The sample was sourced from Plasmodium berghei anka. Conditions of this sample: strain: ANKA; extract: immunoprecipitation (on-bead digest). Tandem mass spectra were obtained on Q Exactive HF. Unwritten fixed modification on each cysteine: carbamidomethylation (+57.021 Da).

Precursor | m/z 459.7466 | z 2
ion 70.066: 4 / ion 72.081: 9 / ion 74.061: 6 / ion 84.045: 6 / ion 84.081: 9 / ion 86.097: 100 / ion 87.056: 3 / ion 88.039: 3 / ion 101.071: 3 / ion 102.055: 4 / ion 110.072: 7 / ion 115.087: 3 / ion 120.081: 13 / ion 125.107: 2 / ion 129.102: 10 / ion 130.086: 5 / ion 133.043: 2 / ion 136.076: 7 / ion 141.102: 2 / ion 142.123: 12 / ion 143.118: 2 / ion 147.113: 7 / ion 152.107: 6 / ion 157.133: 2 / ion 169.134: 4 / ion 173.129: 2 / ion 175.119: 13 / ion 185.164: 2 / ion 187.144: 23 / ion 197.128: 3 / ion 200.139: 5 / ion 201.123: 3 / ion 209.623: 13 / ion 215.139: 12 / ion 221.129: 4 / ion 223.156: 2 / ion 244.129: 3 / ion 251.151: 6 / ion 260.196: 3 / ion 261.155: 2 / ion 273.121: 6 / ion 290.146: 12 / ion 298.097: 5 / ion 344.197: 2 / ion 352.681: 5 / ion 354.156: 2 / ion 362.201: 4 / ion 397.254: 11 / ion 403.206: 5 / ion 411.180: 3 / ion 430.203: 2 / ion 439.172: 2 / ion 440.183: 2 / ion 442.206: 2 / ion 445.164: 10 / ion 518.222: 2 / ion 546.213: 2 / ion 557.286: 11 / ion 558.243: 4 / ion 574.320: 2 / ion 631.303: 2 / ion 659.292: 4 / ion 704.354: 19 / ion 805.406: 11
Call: LTFCHLK - 99%
Calculated monoisotopic mass: 917.4793 Da; Precursor mass error: -0.7 ppm; Cleavages seen: 6 of 6; Precursor neutral mass: 917.479 Da; Order not shown by the fragments: none
Assigned peaks:
147.11 y1
260.20 y2
397.25 y3
557.29 y4
704.35 y5
352.68 y5++
805.41 y6
403.21 y6++
215.14 b2
659.29 b5
129.10 y1-H2O
130.09 y1-NH3
197.13 b2-H2O
344.20 b3-H2O
187.14 a2
631.30 a5
223.16 int HL-CO
251.15 int HL
298.10 int CH
411.18 int CHL
445.16 int FCH
546.21 int TFCH
558.24 int FCHL
74.06 Imm-T
84.08 Imm-K-NH3
86.10 Imm-L/I
110.07 Imm-H
120.08 Imm-F
133.04 Imm-C(cam)